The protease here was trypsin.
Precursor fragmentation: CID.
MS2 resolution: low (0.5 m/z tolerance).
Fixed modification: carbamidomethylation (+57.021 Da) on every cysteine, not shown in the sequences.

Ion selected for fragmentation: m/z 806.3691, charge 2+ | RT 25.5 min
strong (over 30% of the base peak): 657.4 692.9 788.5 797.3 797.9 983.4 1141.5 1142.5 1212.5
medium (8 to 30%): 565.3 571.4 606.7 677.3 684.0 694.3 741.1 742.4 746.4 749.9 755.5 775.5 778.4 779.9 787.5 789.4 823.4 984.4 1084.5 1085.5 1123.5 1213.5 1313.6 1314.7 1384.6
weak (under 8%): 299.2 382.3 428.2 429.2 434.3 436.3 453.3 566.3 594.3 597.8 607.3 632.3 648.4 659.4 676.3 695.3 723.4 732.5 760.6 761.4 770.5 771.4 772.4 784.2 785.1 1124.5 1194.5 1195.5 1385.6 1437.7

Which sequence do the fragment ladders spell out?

At charge 2+, a precursor m/z of 806.3691 gives a neutral mass of 1610.724 Da.

y ladder, read from the C-terminal end, beginning with water plus a proton (19.018):
y(n) 434.3: +415.3 = an unassigned stretch
y(n) 565.3: +131.0 = M
y(n) 694.3: +129.0 = E
y(n) 823.4: +129.1 = E
y(n) 983.4: +160.0 = C(+57.02)
y(n) 1084.5: +101.1 = T
y(n) 1141.5: +57.0 = G
y(n) 1212.5: +71.0 = A
y(n) 1313.6: +101.1 = T
y(n) 1384.6: +71.0 = A
MH+ minus the last y ion: 227.1 = a gap consistent with A + R, or K/Q + V, or L/I + N

b series, N-terminal end first, starting from the mass of a proton (1.007):
b(n) 299.2: +298.2 = an unassigned stretch
b(n) 1437.7: +1138.5 = an unassigned stretch
Between the last b ion and the whole peptide (MH+ - H2O): 156.0 = R

From b 1437.7, y 434.3 and the neutral mass: 259.3 = a gap consistent with C(+57.02) + V, or K/Q + M

So far the sequence reads [227.1 Da]ATAGTCEEM[259.3 Da]R, with masses in place of the unread parts.

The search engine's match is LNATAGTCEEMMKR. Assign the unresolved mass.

LN accounts for the 227.1 gap (calc. 227.127).
MK accounts for the 259.3 gap (calc. 259.135).
Its calculated mass is 1610.721 Da, and the precursor gives 1610.724.

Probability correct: 99%
What each peak is:
y3	434.3
y4	565.3
y5	694.3
y6	823.4
y7	983.4
y8	1084.5
y9	1141.5
y9 2+	571.4
y10	1212.5
y10 2+	606.7
y11	1313.6
y11 2+	657.4
y12	1384.6
y12 2+	692.9
y13 2+	749.9
b3	299.2
b13	1437.7
y5-H2O	676.3
y5-NH3	677.3
y9-H2O	1123.5
y10-H2O	1194.5
y10-H2O 2+	597.8
y11-H2O 2+	648.4
y12-H2O 2+	684.0
b4-H2O	382.3
b5-H2O	453.3
b8-H2O	771.4
a8	761.4
precursor-H2O 2+	797.3
y4 M+1	566.3
y5 M+1	695.3
y7 M+1	984.4
y8 M+1	1085.5
y9 M+1	1142.5
y10 M+1	1213.5
y11 M+1	1314.7
y12 M+1	1385.6